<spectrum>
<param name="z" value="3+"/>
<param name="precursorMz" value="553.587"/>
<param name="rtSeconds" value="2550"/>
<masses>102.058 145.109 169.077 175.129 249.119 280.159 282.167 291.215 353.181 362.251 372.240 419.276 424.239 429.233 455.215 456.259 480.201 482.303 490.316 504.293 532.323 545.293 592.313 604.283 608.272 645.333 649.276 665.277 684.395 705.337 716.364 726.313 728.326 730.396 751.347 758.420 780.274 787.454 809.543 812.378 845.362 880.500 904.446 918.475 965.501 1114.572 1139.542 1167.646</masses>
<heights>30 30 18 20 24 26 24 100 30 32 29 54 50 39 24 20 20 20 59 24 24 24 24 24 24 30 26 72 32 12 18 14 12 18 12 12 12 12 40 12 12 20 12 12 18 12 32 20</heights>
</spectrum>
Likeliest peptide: (+144.10)-GM(+15.99)MQGMEDEAGAK(+144.10)
ID confidence: 0.50
Close rivals: (+144.10)-GMM(+15.99)QGMEDEAGAK(+144.10) (prob. 0.45)
Protein match: Elongation factor G (fusA, B5ELX6); Protein's organism: Acidithiobacillus ferrooxidans; Observed mass: 1657.739 Da
Peak annotations for the leading candidate:
145.109	tag ion
291.215	y1
362.251	y2
419.276	y3
480.201	b3
490.316	y4
608.272	b4
665.277	b5
716.364	y6-H2O

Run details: Source organism: Acidithiobacillus ferrooxidans ATCC 53993. Sample details: strain: ATCC 53993; material: cells; itraq mix: control (114), adapted to 100 mM CdSO4 (115), 60 min shock in 75 mM CdSO4 (116). Enzymatic digestion was performed using trypsin. The experiment used TripleTOF 5600 as its mass spectrometer.